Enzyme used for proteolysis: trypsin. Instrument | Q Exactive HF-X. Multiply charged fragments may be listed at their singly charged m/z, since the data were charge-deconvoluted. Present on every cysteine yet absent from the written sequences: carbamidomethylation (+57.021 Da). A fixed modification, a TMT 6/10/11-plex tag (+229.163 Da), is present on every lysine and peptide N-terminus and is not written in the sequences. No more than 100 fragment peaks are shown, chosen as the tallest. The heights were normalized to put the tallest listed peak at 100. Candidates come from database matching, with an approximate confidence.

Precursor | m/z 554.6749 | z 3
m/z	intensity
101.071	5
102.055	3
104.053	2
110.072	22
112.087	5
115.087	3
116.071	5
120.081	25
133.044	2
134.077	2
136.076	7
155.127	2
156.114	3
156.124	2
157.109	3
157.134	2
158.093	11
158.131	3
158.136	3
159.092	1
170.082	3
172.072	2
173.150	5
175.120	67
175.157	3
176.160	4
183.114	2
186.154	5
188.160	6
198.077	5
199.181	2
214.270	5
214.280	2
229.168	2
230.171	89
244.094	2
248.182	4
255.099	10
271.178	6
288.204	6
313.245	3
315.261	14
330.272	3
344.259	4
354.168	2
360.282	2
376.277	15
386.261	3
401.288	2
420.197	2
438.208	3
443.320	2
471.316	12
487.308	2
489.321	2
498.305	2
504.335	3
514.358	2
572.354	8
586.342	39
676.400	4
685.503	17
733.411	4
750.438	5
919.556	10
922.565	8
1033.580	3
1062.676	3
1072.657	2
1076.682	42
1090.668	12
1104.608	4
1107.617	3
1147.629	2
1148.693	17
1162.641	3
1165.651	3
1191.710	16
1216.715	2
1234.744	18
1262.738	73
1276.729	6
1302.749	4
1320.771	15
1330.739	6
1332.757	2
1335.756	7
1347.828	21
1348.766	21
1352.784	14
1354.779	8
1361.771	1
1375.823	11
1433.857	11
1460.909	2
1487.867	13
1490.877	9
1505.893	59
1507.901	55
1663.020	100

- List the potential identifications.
  LQDFKGNILR, probability 0.99

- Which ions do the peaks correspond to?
  imm Q = 101.071, imm R-NH3 = 112.087, imm F = 120.081, y1-H2O+ = 157.109, y1-NH3+ = 158.093, y1+ = 175.120, intact tag = 230.171, y2-NH3+ = 271.178, y2+ = 288.204, a1+ = 315.261, y3+ = 401.288, a2+ = 443.320, b2+ = 471.316, y4-NH3+ = 498.305, y5+ = 572.354, b3+ = 586.342, internal-FKGN = 676.400, b4+ = 733.411, a5+ = 1062.676, b5-H2O+ = 1072.657, y7+ = 1076.682, b5+ = 1090.668, y8+ = 1191.710, y9-NH3+ = 1302.749